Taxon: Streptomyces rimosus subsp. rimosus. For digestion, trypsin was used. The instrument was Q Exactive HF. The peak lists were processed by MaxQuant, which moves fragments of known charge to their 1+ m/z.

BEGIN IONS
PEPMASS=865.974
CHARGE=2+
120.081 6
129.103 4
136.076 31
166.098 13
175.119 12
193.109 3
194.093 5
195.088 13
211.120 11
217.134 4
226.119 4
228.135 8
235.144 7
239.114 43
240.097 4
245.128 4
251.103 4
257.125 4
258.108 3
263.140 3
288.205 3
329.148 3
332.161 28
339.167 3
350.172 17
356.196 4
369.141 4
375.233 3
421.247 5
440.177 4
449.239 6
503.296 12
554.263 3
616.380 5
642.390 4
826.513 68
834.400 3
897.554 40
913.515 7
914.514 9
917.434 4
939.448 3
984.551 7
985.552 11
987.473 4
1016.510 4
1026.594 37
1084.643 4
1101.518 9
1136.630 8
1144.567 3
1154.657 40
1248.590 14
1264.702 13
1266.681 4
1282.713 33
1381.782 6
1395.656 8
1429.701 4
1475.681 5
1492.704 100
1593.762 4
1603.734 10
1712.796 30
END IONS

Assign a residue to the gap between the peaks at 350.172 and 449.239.
Gap: 99.067 | Match: valine (V) | Residue mass: 99.068

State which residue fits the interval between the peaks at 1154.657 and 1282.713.
Gap: 128.056 | Match: glutamine (Q) | Residue mass: 128.059

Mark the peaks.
[(175.12, "y1"), (375.23, "y3"), (503.30, "y5"), (616.38, "y6"), (826.51, "y8"), (897.55, "y9"), (1026.59, "y10"), (1154.66, "y11"), (1282.71, "y12"), (1381.78, "y13"), (350.17, "b3"), (449.24, "b4"), (834.40, "b7"), (1264.70, "y12-H2O"), (332.16, "b3-H2O"), (421.25, "a4"), (228.14, "int VQ"), (235.14, "int YV-CO"), (240.10, "int QE-H2O"), (251.10, "int SY"), (257.13, "int QQ"), (258.11, "int QE"), (263.14, "int YV"), (329.15, "int QEA"), (356.20, "int VQQ"), (136.08, "imm(Y)")]

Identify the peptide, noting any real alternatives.
VSYVQQEAPLLGATVR - 99%

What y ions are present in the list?
y1, y3, y5, y6, y8, y9, y10, y11, y12 and y13.

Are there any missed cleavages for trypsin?
No, none.